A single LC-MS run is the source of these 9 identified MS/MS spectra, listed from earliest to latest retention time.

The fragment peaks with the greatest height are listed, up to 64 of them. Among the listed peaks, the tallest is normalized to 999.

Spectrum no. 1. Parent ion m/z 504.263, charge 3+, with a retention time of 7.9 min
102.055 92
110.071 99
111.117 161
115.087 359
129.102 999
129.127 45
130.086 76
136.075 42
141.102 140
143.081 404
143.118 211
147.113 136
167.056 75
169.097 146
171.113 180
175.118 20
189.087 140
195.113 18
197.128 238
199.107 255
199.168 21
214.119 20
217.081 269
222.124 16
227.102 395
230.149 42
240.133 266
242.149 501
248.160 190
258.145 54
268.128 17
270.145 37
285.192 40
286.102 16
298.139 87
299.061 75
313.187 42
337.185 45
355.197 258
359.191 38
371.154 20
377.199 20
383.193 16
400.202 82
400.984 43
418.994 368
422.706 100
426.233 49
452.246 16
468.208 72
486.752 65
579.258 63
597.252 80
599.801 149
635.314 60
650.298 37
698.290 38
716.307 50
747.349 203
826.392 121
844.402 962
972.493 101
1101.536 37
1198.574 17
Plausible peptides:
  AAVAPEKPPASDETK [99%]
Annotation:
ion	m/z
imm. E	102.055
a2	115.087
y1-H2O	129.102
y1-NH3	130.086
int. AP-CO	141.102
b2	143.081
int. AV-CO	143.118
y1	147.113
int. AP	169.097
int. AV	171.113
int. PP	195.113
int. PE-CO	199.107
int. PE	227.102
y2-H2O	230.149
int. EK-H2O	240.133
b3	242.149
y2	248.160
int. EK	258.145
a4	285.192
int. APE	298.139
b4	313.187
int. PEK-H2O	337.185
int. PEK	355.197
y3-H2O	359.191
int. PASD	371.154
y3	377.199
y8^2	422.706
int. APEK	426.233
int. PEKP	452.246
int. PPASD	468.208
y9^2	486.752
y5	579.258
int. PPASDE	597.252
y11^2	599.801
y12^2	635.314
y6	650.298
y7	747.349
y8-H2O	826.392
y8	844.402
y9	972.493
y10	1101.536
y11	1198.574

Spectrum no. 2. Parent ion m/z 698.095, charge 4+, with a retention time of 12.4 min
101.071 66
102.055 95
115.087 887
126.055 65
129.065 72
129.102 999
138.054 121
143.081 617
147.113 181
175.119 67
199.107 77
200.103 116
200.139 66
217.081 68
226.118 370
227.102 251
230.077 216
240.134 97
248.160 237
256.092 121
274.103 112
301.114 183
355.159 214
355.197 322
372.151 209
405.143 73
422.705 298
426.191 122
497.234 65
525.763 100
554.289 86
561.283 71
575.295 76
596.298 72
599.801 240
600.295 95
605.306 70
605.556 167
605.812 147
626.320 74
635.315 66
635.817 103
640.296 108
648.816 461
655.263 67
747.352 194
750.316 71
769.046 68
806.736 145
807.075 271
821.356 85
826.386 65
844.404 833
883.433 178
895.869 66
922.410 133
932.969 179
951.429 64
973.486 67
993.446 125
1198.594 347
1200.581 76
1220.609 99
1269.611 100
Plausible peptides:
  AAGGDPQEAKPQEAAVAPEKPPASDETK [90%]
Annotation:
ion	m/z
imm. Q	101.071
imm. E	102.055
a2	115.087
int. AG	129.065
y1-H2O	129.102
b2	143.081
y1	147.113
int. PE-CO	199.107
b3	200.103
int. AK	200.139
int. PQ	226.118
int. PE	227.102
int. GGD	230.077
y2	248.160
int. ASD-H2O	256.092
int. ASD	274.103
int. AGGD	301.114
int. PQE	355.159
int. PEK	355.197
b5	372.151
y8^2	422.705
int. PQEAA	497.234
int. PQEAK	554.289
y11^2	599.801
y12-H2O^2	626.320
y12^2	635.315
y12^2 isotope	635.817
b13^2	640.296
y7	747.352
y23^3	806.736
y23^3 isotope	807.075
y8-H2O	826.386
y8	844.404
y18^2	932.969
b20^2	973.486
y11	1198.594

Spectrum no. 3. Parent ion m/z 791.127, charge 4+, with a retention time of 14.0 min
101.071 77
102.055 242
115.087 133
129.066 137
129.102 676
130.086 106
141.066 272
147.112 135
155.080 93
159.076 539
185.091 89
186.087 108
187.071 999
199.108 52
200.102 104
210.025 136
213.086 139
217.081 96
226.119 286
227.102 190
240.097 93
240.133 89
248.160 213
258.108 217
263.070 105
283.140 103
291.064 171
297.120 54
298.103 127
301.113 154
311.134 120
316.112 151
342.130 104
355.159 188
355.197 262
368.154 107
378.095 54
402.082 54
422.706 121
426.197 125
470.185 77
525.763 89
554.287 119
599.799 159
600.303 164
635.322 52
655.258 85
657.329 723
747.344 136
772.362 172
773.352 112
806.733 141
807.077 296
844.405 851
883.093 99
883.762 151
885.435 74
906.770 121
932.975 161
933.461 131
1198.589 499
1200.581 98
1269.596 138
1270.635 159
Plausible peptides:
  GEEGAAGGDPQEAKPQEAAVAPEKPPASDETK [90%]
Annotation:
ion	m/z
imm. Q	101.071
imm. E	102.055
y1-H2O	129.102
y1-NH3	130.086
y1	147.112
a2	159.076
int. AGG	186.087
b2	187.071
int. GAA	200.102
int. EGA-H2O	240.097
y2	248.160
int. EGA	258.108
b3-H2O	298.103
int. AGGD	301.113
b3	316.112
int. PQE	355.159
int. PEK	355.197
y8^2	422.706
int. PQEA	426.197
int. DPQE	470.185
y11^2	599.799
y11^2 isotope	600.303
y12^2	635.322
y7	747.344
y23^3	806.733
y8	844.405
y26^3	883.093
y27^3	906.770
y18^2	932.975
y11	1198.589

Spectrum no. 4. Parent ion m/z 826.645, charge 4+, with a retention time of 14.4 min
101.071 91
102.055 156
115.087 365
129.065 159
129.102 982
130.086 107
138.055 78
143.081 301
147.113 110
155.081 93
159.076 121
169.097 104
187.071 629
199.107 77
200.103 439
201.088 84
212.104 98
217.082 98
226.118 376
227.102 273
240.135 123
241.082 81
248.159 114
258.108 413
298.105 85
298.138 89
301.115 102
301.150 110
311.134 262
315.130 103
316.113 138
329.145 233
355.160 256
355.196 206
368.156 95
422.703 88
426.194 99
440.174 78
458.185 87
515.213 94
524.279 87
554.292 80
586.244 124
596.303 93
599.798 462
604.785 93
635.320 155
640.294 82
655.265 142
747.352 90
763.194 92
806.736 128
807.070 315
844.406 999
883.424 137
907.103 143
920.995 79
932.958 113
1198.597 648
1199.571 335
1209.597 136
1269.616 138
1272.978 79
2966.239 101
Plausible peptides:
  AAGEEGAAGGDPQEAKPQEAAVAPEKPPASDETK [90%]
Annotation:
ion	m/z
imm. Q	101.071
imm. E	102.055
a2	115.087
int. AG	129.065
y1-H2O	129.102
y1-NH3	130.086
b2	143.081
y1	147.113
int. AS	159.076
int. AP	169.097
int. GE	187.071
int. PE-CO	199.107
b3	200.103
int. EA	201.088
int. PQ	226.118
int. PE	227.102
y2	248.159
int. QE	258.108
int. GEE-H2O	298.105
int. APE	298.138
int. AGGD	301.115
a4	301.150
b4-H2O	311.134
int. GEE	316.113
b4	329.145
int. PQE	355.160
int. PEK	355.196
y8^2	422.703
int. PQEA	426.194
b5-H2O	440.174
b5	458.185
b6	515.213
int. PQEAK	554.292
b7	586.244
int. PQEAAV	596.303
y11^2	599.798
y12^2	635.320
y7	747.352
y23^3	806.736
y23^3 isotope	807.070
y8	844.406
y18^2	932.958
y11	1198.597
y23^2	1209.597
y12	1269.616

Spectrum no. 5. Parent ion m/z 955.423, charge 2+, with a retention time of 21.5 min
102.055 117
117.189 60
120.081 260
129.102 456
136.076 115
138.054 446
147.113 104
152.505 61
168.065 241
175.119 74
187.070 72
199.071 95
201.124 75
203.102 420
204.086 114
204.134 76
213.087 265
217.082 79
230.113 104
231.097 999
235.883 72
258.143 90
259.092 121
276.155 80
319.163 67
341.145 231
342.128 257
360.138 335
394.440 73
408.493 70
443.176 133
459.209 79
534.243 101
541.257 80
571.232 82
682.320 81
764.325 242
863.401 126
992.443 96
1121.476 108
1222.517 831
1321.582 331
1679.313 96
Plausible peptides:
  TEETQVTEEVTEEEEK [99%]
Annotation:
ion	m/z
imm. E	102.055
y1-H2O	129.102
y1	147.113
int. VT	201.124
a2	203.102
b2-H2O	213.087
int. TQ	230.113
b2	231.097
y2-H2O	258.143
int. EE	259.092
y2	276.155
b3-H2O	342.128
b3	360.138
b4-H2O	443.176
int. VTEE	459.209
y4	534.243
b5-H2O	571.232
y6	764.325
y7	863.401
y8	992.443
y9	1121.476
y10	1222.517
y11	1321.582

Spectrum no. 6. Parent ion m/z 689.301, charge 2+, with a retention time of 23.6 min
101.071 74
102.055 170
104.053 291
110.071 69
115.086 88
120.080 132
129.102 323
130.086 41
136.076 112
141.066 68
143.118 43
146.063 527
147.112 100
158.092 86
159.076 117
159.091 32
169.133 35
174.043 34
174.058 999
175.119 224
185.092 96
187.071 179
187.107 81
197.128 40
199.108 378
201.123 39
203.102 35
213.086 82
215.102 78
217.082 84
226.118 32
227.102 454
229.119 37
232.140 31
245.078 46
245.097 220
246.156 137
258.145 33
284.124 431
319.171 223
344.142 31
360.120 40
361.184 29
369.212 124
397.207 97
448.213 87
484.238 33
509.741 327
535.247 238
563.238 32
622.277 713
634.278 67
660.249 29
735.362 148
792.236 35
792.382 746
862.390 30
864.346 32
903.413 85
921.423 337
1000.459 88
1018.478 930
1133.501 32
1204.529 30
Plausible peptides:
  (ac)-MADPEGLSSESGR [99%]
Annotation:
ion	m/z
imm. E	102.055
imm. M	104.053
a1	146.063
y1-NH3	158.092
int. AD-CO	159.076
b1	174.058
y1	175.119
int. DP-CO	185.092
int. AD	187.071
int. PE-CO	199.108
int. LS	201.123
int. DP	213.086
int. SE	217.082
int. PE	227.102
y2	232.140
b2	245.097
int. GLS	258.145
int. ADP	284.124
y3	319.171
b3	360.120
int. PEGL	397.207
y4	448.213
int. PEGLS	484.238
y10^2	509.741
y5	535.247
y6	622.277
y7	735.362
y8	792.382
y9-H2O	903.413
y9	921.423
y10-H2O	1000.459
y10	1018.478
y11	1133.501
y12	1204.529

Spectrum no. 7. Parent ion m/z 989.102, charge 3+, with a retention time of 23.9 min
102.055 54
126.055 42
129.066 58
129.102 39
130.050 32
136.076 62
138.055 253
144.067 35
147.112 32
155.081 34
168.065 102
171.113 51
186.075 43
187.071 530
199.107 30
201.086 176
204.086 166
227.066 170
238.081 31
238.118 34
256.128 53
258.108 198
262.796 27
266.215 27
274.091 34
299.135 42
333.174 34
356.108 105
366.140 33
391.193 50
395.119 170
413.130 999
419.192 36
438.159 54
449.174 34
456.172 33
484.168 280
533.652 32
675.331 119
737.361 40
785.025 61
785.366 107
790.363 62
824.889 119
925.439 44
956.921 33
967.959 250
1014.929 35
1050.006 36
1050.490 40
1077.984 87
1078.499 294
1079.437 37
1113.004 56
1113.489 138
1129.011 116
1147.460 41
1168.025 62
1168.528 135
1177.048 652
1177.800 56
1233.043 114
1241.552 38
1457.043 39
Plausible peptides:
  (pyro)-QDEGAEPTGYSAELSSEGIRDDRNEEK [90%]
Annotation:
ion	m/z
imm. E	102.055
int. GA	129.066
y1-H2O	129.102
imm. Y	136.076
y1	147.112
int. GI	171.113
int. EG	187.071
int. PT	199.107
int. AE	201.086
b2	227.066
int. PTG-H2O	238.118
int. PTG	256.128
int. EGA	258.108
b3	356.108
b4-H2O	395.119
b4	413.130
int. PTGY	419.192
a5	456.172
b5	484.168
y5	675.331
y6	790.363
y17^2	967.959
y19^2	1077.984
y21-H2O^2	1168.025
y21-NH3^2	1168.528
y21^2	1177.048
y22-NH3^2	1233.043
y22^2	1241.552

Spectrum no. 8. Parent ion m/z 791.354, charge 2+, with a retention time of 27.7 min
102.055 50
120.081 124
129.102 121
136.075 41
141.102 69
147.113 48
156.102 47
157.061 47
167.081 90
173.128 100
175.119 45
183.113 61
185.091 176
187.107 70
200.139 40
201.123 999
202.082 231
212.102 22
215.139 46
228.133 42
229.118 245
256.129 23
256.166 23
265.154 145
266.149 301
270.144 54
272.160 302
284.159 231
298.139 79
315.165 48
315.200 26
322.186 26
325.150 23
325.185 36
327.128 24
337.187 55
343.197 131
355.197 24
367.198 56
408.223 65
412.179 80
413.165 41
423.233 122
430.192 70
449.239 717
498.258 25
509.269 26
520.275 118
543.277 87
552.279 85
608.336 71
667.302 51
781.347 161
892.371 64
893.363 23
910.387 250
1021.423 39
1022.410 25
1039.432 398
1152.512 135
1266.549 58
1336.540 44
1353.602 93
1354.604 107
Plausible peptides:
  DISNLEENDETRF [99%]
Annotation:
ion	m/z
imm. E	102.055
imm. F	120.081
int. NL-CO	200.139
a2	201.123
int. SN	202.082
int. NL	228.133
b2	229.118
b3-H2O	298.139
int. ISN	315.165
y2	322.186
b4-H2O	412.179
b4-NH3	413.165
y3	423.233
b4	430.192
b5	543.277
y4	552.279
y5	667.302
y6	781.347
y7-H2O	892.371
y7-NH3	893.363
y7	910.387
y8-H2O	1021.423
y8-NH3	1022.410
y8	1039.432
y9	1152.512
y10	1266.549
y11	1353.602
y11 isotope	1354.604

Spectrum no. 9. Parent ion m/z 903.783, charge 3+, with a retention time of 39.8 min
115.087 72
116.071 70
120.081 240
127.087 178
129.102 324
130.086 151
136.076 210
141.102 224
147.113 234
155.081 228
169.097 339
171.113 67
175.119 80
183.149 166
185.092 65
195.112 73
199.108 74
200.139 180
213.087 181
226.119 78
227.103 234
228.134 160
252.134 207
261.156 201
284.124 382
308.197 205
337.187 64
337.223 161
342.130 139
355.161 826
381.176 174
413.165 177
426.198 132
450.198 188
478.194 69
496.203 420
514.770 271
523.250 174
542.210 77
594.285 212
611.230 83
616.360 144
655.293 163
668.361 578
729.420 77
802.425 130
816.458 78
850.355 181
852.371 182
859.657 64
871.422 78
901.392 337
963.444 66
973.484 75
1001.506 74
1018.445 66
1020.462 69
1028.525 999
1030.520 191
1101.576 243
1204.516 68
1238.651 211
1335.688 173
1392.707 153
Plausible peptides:
  ADPAPAADPGPEDIGPPIPEADELLNK [90%]
Annotation:
ion	m/z
y1-H2O	129.102
y1-NH3	130.086
y1	147.113
int. PGP	252.134
y2	261.156
b3	284.124
int. PPI	308.197
int. PAPA	337.187
int. PED	342.130
b4	355.161
int. DPAP	381.176
int. PEAD	413.165
int. PGPED	496.203
y9^2	514.770
b6	523.250
int. PEADE	542.210
b7	594.285
y5	616.360
int. PEADEL	655.293
y12^2	668.361
y7	802.425
y9	1028.525
b13	1204.516
y11	1238.651

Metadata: Derived from Homo sapiens. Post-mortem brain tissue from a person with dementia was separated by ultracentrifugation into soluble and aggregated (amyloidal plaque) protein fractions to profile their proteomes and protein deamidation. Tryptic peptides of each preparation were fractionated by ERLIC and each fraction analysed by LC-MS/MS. Sample details: run type: fraction series; material: post-mortem brain tissue; clinical group: dementia; fraction: ERLIC fraction 18. MS/MS fragmentation: HCD.